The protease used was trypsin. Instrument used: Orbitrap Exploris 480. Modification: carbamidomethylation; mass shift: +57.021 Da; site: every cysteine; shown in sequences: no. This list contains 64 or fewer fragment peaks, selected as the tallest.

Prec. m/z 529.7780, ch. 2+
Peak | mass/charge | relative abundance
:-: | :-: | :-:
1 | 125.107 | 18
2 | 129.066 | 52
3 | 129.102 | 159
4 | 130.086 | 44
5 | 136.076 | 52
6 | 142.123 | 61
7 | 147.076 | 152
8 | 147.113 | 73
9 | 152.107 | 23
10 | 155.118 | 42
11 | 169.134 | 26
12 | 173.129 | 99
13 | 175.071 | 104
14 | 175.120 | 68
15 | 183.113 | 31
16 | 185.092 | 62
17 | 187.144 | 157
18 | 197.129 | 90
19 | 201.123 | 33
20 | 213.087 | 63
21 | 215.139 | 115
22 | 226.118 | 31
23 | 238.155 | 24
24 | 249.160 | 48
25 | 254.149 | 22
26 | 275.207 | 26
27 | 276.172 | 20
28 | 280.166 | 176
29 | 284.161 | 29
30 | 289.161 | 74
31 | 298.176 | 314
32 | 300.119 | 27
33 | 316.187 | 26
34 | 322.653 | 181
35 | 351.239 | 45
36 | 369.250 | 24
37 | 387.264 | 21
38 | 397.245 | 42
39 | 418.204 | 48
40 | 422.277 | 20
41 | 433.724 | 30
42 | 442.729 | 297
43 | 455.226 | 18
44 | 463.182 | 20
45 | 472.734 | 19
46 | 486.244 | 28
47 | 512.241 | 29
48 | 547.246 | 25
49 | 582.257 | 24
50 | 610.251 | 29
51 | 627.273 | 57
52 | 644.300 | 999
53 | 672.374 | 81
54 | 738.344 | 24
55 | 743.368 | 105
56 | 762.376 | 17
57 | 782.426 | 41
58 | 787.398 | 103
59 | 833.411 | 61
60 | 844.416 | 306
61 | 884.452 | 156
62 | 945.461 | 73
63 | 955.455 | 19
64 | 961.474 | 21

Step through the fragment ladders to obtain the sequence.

With m/z 529.7780 and charge 2+, the precursor has a neutral mass of 1057.541 Da.

The y ladder begins at 19.018 (water plus a proton) and is read from the C-terminus:
y1 175.120: +156.102 = R
y2 289.161: +114.041 = N
y3 418.204: +129.043 = E
y4 547.246: +129.042 = E
y5 644.300: +97.054 = P
y6 743.368: +99.068 = V
y7 844.416: +101.048 = T
y8 945.461: +101.045 = T
The last y ion falls 113.09 short of MH+, which corresponds to L/I

b ladder, starting at 1.007 for a proton, read from the N-terminus:
b2 215.139: +214.132 = possibly L/I + T
b3 316.187: +101.048 = T

Calculated mass 1057.540 Da; matched peptide LTTVPEENR. These steps cannot tell L from I.

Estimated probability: 0.99
Ions assigned:
internal TV-CO: 173.129
y1: 175.120
internal TV-H2O: 183.113
a2: 187.144
b2-H2O: 197.129
internal TV: 201.123
b2: 215.139
y2: 289.161
b3-H2O: 298.176
b3: 316.187
y5++: 322.653
b4-H2O: 397.245
y3: 418.204
y4: 547.246
y5-NH3: 627.273
y5: 644.300
y6: 743.368
y7: 844.416
y8: 945.461